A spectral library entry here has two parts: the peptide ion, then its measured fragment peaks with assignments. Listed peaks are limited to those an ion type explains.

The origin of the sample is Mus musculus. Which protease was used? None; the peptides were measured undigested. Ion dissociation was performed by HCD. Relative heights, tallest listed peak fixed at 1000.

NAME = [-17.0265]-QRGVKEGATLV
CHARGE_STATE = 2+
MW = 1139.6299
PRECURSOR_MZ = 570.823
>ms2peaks
> Peak: 446.736 / 1000 <b9-H2O 2+>
> Peak: 503.279 / 812 <b10-H2O 2+>
> Peak: 512.284 / 564 <b10 2+>
> Peak: 231.171 / 464 <y2>
> Peak: 424.231 / 400 <b4>
> Peak: 552.327 / 356 <b5>
> Peak: 809.428 / 323 <b8>
> Peak: 561.818 / 317 <precursor-H2O 2+>
> Peak: 455.741 / 245 <b9 2+>
> Peak: 892.465 / 210 <b9-H2O>
> Peak: 681.369 / 198 <b6>
> Peak: 268.141 / 188 <b2>
> Peak: 781.433 / 152 <a8>
> Peak: 230.114 / 151 <int GAT>
> Peak: 212.103 / 147 <int GAT-H2O>
> Peak: 396.236 / 116 <a4>
> Peak: 738.390 / 116 <b7>
> Peak: 369.699 / 107 <b7 2+>
> Peak: 118.087 / 102 <y1>
Assignment confidence: almost certain, 99%